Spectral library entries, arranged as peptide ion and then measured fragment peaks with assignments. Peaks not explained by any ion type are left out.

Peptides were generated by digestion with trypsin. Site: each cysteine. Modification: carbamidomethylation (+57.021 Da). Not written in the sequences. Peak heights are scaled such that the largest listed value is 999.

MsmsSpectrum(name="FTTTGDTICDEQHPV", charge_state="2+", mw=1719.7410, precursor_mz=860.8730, peakList=[(1720.737, 999, "p+"), (1506.621, 50, "b13+"), (1472.626, 309, "y13+"), (1454.623, 37, "y13-H2O+"), (1213.515, 19, "y10+"), (1098.481, 32, "y9+"), (997.443, 49, "b9+"), (884.354, 151, "y7+"), (837.394, 41, "b8+"), (819.389, 68, "b8-H2O+"), (724.315, 99, "b7+"), (707.302, 23, "y6-NH3+"), (706.312, 19, "b7-H2O+"), (696.317, 37, "a7+"), (686.295, 55, "y12++"), (623.261, 78, "b6+"), (609.289, 25, "y5+"), (451.215, 37, "b4+"), (332.155, 66, "b3-H2O+")])
Certainty: high, 99%

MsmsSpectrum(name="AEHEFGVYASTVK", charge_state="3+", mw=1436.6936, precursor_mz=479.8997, peakList=[(770.340, 367, "b7+"), (742.342, 291, "a7+"), (671.273, 999, "b6+"), (668.364, 649, "y6+"), (643.279, 139, "a6+"), (614.253, 139, "b5+"), (586.253, 79, "a5+"), (505.293, 470, "y5+"), (471.192, 224, "int HEFG"), (467.191, 101, "b4+"), (439.190, 86, "a4+"), (434.256, 310, "y4+"), (416.242, 98, "y4-H2O+"), (347.221, 59, "y3+")])
Certainty: high, 99%

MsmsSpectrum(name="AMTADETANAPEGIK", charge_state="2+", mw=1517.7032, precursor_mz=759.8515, peakList=[(1518.698, 999, "p+"), (1215.585, 194, "y12+"), (1145.563, 251, "y11+ M+1"), (1144.550, 234, "y11+"), (1126.537, 52, "y11-H2O+"), (1029.510, 262, "y10+"), (976.401, 60, "b10+"), (900.475, 360, "y9+"), (799.422, 362, "y8+"), (773.311, 110, "b8-H2O+"), (750.849, 371, "p-H2O++"), (728.388, 311, "y7+"), (720.286, 69, "b7+"), (702.277, 111, "b7-H2O+"), (650.313, 122, "y13-NH3++"), (649.822, 94, "y13-H2O++"), (619.233, 75, "b6+"), (614.347, 219, "y6+"), (591.240, 112, "a6+"), (543.305, 533, "y5+"), (490.200, 87, "b5+")])
Certainty: high, 99%

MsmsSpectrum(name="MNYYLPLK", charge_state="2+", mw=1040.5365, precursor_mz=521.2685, peakList=[(910.502, 228, "y7+"), (877.436, 34, "b7-H2O+"), (796.456, 479, "y6+"), (685.292, 49, "b5+"), (633.392, 462, "y5+"), (512.762, 82, "p-NH3++"), (470.326, 544, "y4+"), (455.751, 61, "y7++"), (441.171, 162, "int NYY"), (357.244, 999, "y3+"), (260.190, 201, "y2+"), (246.089, 121, "b2+")])
Certainty: high, 99%

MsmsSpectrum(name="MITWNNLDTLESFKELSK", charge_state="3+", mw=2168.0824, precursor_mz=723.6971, peakList=[(2169.077, 314, "p+"), (2038.037, 88, "y17+"), (1924.956, 999, "y16+"), (1906.931, 285, "y16-H2O+"), (1823.915, 276, "y15+"), (1637.831, 596, "y14+"), (1523.791, 55, "y13+"), (1409.752, 93, "y12+"), (1296.657, 123, "y11+"), (1181.628, 79, "y10+"), (1080.590, 58, "y9+"), (967.503, 68, "y8+"), (903.959, 35, "y15-NH3++"), (838.461, 47, "y7+"), (608.637, 38, "y15+++"), (604.360, 56, "y5+"), (516.213, 45, "int TWNN"), (514.243, 32, "b4-H2O+"), (476.263, 47, "y4+"), (402.172, 41, "int TWN"), (346.175, 142, "b3+"), (328.163, 35, "b3-H2O+"), (245.126, 50, "b2+"), (217.134, 88, "a2+")])
Certainty: high, 99%